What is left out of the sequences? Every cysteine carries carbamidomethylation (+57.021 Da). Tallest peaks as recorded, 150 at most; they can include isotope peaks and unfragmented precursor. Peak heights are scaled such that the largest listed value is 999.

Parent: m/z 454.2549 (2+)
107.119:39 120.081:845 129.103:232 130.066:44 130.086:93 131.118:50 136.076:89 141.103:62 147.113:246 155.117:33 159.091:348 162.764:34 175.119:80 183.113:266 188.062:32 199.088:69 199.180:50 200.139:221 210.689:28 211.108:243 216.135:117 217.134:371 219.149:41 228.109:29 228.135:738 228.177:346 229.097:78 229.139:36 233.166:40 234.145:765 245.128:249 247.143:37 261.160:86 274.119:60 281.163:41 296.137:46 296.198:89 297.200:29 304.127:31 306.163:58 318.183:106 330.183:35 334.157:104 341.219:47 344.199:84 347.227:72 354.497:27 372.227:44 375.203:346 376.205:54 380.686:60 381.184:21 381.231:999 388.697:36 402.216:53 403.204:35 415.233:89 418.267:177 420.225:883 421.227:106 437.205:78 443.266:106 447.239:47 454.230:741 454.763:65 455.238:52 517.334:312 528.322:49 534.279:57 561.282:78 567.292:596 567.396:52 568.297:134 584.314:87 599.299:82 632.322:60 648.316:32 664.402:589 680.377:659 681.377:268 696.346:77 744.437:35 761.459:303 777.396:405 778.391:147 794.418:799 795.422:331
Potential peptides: {"INLFWSK": 0.99}
PTMs: none; Monoisotopic mass: 906.4963 Da; Backbone bonds with an ion: 6 of 6; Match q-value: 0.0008; Protein match: CD109 antigen (CD109, A0A3Q2H3X2); Organism: Equus caballus; Order taken from the database: none
Labelled peaks: y3 at 420.23; imm F at 120.08; y6 at 794.42; y2 at 234.15; b2 at 228.14; y5 at 680.38; y4 at 567.29; y6-NH3 at 777.40; imm W at 159.09; internal NLF at 375.20; y6 iso1 at 795.42; y5 iso1 at 681.38; y1 at 147.11; b2-NH3 at 211.11; y1-H2O at 129.10; a2 at 200.14; y4 iso1 at 568.30; y2-H2O at 216.14; y3 iso1 at 421.23; internal FW at 334.16; y1-NH3 at 130.09; internal LF at 261.16; internal NLFW at 561.28; internal WS at 274.12; internal NLF iso1 at 376.21; y3-H2O at 402.22; internal LFW at 447.24; b3 at 341.22; internal LF-CO at 233.17; b2 iso1 at 229.14
Likely also present: FPFVALSK (2+, m/z 454.77): b2 at 245.13; y3 at 347.23; y4 at 418.27; y5 at 517.33; y6 at 664.40; y7 at 761.46

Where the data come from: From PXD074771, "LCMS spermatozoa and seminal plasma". The sample is from Equus caballus. Recorded for this sample: material: seminal plasma. The digesting enzyme was trypsin. Acquisition: HCD on Q Exactive HF.